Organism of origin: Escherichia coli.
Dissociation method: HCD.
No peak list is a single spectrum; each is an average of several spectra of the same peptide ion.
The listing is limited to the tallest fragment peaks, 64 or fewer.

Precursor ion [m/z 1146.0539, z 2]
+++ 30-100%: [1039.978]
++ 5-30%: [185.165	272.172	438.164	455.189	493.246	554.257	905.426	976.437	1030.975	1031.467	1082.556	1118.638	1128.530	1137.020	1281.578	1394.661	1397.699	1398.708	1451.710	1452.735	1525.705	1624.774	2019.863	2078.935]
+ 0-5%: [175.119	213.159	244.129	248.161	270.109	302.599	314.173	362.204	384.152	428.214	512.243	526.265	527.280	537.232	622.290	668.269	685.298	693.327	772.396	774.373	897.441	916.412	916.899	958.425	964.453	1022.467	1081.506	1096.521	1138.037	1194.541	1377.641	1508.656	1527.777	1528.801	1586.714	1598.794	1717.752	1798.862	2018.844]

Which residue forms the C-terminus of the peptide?
Lysine, i.e. K.

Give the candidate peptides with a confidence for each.
VIPGDNAVMLSTERDAEMNTK [almost certain, 99%]

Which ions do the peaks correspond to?
248.161 = y2 | 362.204 = y3 | 493.246 = y4 | 622.290 = y5 | 693.327 = y6 | 964.453 = y8 | 1194.541 = y10 | 1281.578 = y11 | 1394.661 = y12 | 1525.705 = y13 | 1624.774 = y14 | 905.426 = y16^2 | 2078.935 = y19 | 1039.978 = y19^2 | 1096.521 = y20^2 | 213.159 = b2 | 897.441 = b9 | 1598.794 = b15 | 1798.862 = b17 | 1022.467 = b19^2 | 1377.641 = y12-NH3 | 1508.656 = y13-NH3 | 1030.975 = y19-H2O^2 | 1031.467 = y19-NH3^2 | 185.165 = a2 | 270.109 = int PGD | 384.152 = int PGDN | 455.189 = int PGDNA | 554.257 = int PGDNAV

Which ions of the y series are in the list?
y2, y3, y4, y5, y6, y8, y10, y11, y12, y13, y14, y16, y19 and y20.